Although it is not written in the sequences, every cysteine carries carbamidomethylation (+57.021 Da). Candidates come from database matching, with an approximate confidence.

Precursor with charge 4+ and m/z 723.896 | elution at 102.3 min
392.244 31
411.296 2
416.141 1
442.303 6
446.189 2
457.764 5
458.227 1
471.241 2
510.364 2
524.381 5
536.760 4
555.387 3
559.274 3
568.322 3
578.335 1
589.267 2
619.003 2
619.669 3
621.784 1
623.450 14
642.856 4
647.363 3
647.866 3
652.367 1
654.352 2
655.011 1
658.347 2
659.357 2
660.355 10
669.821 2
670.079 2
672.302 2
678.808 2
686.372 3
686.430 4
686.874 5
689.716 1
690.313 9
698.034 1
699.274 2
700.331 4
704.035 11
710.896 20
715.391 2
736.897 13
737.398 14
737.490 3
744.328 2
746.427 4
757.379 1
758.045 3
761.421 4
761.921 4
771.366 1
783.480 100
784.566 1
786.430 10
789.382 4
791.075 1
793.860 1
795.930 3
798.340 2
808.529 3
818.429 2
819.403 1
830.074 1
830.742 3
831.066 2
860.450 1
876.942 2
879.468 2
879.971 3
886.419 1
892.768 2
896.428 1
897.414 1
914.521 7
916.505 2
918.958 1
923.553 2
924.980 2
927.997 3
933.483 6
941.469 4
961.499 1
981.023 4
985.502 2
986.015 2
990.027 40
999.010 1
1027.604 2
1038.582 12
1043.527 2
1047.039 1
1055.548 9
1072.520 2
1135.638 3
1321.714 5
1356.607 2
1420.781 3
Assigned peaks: 783.480 [y7]; 392.244 [y7^2]; 737.398 [y13^2+i]; 623.450 [b6]; 736.897 [y13^2]; 1038.582 [b10]; 786.430 [y14^2]; 914.521 [y8]; 442.303 [y4]; 1321.714 [b12]; 524.381 [b5]; 457.764 [y8^2]; 686.874 [y12^2+i]; 700.331 [internal-PWVTSE]; 642.856 [y11^2]; 686.430 [y6]; 927.997 [y16^2]; 555.387 [y5]; 879.971 [y15^2+i]; 808.529 [b8]; 1420.781 [b13]; 737.490 [b7]; 686.372 [y12^2]; 1135.638 [b11]; 879.468 [y15^2]; 446.189 [internal-TSEQ]; 923.553 [b9]; 985.502 [y17^2]; 1027.604 [y9]; 411.296 [b4]; 458.227 [internal-SEQL]; 416.141 [internal-NADD]; 578.335 [y10^2]
Sequence: LLIALVNADDPWVTSEQLMPMLPVVK, probability 99%
Modifications: none
Cleavages seen: 19 of 25
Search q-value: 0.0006
Precursor neutral mass: 2891.555 Da

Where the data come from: Sample organism: Salmonella enterica subsp. enterica serovar Typhimurium str. LT2. Sample conditions: strain: LT2; treatment: DSSO cross-linker. The peptides result from digestion with trypsin. Fragmentation by CID; spectra measured on Orbitrap Fusion Lumos.